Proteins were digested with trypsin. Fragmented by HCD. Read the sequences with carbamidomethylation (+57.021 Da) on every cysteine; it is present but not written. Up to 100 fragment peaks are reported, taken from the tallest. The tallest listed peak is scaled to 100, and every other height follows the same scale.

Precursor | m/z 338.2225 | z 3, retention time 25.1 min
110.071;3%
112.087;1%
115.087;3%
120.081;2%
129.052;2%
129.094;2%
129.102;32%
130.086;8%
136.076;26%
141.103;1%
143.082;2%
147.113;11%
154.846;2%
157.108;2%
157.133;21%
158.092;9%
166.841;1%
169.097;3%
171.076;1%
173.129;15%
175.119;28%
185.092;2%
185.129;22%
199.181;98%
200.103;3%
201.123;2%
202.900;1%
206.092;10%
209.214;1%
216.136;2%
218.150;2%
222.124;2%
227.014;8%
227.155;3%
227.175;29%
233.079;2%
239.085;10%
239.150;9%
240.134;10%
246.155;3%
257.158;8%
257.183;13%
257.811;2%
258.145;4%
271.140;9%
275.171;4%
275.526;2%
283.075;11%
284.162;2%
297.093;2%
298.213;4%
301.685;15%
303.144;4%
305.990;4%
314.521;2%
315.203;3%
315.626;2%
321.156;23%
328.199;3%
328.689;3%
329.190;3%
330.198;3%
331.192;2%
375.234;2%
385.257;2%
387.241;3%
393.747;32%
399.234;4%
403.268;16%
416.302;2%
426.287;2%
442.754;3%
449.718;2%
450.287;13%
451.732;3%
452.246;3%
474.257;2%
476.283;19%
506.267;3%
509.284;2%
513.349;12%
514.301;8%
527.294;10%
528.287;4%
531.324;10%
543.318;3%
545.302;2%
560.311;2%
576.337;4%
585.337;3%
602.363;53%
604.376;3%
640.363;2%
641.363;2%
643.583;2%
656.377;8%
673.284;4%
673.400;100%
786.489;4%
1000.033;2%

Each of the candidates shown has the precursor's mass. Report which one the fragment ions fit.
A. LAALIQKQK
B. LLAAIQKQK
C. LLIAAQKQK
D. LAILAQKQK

Option: C; peptide: LLIAAQKQK. Matched b and y fragment ions: 6 for A, 9 for B, 11 for C and 9 for D.

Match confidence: 0.99
Fragment annotation: 673.400 [y(6)], 199.181 [a(2)], 602.363 [y(5)], 129.102 [y(1)-H2O], 393.747 [y(7)++], 227.175 [b(2)], 185.129 [internal IA], 157.133 [internal IA-CO], 403.268 [y(3)], 301.685 [y(5)++], 450.287 [y(8)++], 147.113 [y(1)], 531.324 [y(4)], 271.140 [internal AAQ], 130.086 [y(1)-NH3], 656.377 [y(6)-NH3], 514.301 [y(4)-NH3], 399.234 [internal AAQK], 298.213 [internal LIA], 258.145 [y(2)-NH3], 275.171 [y(2)], 786.489 [y(7)], 115.087 [internal AA-CO], 585.337 [y(5)-NH3], 200.103 [internal AQ], 328.689 [y(6)-NH3++], 328.199 [internal AQK], 143.082 [internal AA], 385.257 [y(3)-H2O]